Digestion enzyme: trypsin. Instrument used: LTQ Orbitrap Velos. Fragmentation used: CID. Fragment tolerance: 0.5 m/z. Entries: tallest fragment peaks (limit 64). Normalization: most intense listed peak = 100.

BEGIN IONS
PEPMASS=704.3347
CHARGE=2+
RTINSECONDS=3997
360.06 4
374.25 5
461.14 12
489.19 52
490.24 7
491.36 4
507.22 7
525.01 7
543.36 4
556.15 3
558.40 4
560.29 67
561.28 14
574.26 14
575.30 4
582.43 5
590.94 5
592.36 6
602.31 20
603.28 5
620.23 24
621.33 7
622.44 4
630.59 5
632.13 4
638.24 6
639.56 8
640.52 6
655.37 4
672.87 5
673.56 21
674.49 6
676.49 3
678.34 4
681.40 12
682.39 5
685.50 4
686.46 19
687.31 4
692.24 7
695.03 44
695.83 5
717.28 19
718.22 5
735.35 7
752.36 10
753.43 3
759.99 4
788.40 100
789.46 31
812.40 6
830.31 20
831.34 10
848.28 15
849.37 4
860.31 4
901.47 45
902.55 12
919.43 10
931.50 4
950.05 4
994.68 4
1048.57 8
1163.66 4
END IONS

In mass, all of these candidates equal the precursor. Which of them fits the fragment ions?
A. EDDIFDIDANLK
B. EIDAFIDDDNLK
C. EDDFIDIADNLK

Best fit: C
Counting the matched b and y ions gives 13 for A, 6 for B and 17 for C.

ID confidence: 99%
Peak annotations: 360.06: b3; 374.25: y3; 489.19: y4 or b4-H2O; 507.22: b4; 543.36: y5-NH3; 560.29: y5; 561.28: y5 iso1; 602.31: b5-H2O; 603.28: b5-H2O iso1; 620.23: b5; 621.33: b5 iso1; 655.37: y6-H2O; 673.56: y6; 674.49: y6 iso1; 695.03: prec-H2O²⁺; 717.28: b6-H2O; 718.22: b6-H2O iso1; 735.35: b6; 788.40: y7; 789.46: y7 iso1; 830.31: b7-H2O; 831.34: b7-H2O iso1; 848.28: b7; 849.37: b7 iso1; 901.47: y8; 902.55: y8 iso1; 919.43: b8; 1048.57: y9; 1163.66: y10